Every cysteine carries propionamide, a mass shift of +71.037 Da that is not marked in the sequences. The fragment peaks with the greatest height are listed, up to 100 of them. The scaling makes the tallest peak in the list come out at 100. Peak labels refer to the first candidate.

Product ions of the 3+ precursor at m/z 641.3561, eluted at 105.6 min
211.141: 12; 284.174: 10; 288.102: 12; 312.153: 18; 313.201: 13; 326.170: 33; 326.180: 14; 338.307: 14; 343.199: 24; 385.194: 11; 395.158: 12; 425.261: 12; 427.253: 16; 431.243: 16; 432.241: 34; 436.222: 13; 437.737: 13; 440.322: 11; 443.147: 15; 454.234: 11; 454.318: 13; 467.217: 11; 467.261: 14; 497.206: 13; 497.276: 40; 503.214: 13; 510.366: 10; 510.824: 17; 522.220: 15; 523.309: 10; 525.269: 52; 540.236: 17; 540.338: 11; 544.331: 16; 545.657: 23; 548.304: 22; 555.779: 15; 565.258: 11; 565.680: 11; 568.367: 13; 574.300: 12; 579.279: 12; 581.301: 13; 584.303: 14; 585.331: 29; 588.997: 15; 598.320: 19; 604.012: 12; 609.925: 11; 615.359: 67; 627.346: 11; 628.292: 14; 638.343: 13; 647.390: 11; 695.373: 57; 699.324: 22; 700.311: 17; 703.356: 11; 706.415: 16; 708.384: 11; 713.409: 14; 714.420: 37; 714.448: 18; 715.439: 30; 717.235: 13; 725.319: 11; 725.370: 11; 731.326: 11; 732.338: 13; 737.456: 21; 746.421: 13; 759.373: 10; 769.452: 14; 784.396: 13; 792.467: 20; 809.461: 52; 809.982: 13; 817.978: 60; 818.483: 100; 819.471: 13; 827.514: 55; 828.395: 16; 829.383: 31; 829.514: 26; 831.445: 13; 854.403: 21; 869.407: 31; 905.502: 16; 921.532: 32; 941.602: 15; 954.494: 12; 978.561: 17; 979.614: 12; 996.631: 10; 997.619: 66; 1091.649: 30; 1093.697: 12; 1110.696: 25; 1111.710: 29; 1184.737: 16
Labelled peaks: 284.17: y2 +HK | 431.24: y3 +F | 544.33: y4 +I | 615.36: y5 +A | 714.42: y6 +V | 827.51: y7 +L | 997.62: y9 +GL | 1110.70: y10 +I | 769.45: y14^2 | 817.98: y15^2 +P | 545.66: y15^3 | 288.10: b2 +[+42.0106]-AC | 1093.70: y10-NH3 | 809.46: y15-NH3^2 | 326.17: int(PLD) | 525.27: int(PLDQA) | 818.48: y15^2 iso1
Best candidate: [+42.0106]-ACPLDQAIGLLVAIFHK
Confidence: 99%
Not ruled out: nothing close
Chemical formula: C89H144N22O23S
Monoisotopic mass: 1921.0495 Da
Error: -1.6 ppm
Observed mass: 1921.046 Da
Order not fixed by the main ion series: A1-C2, L4-A7, G9-L10, H16-K17

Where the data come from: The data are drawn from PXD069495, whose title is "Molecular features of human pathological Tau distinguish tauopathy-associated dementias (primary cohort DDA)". The sample analysed here came from Homo sapiens. Sample conditions: material: cerebral cortex; clinical group: chronic traumatic encephalopathy; extract: sarkosyl-insoluble fraction. Proteolytic enzyme: trypsin. For these measurements the instrument was timsTOF Pro.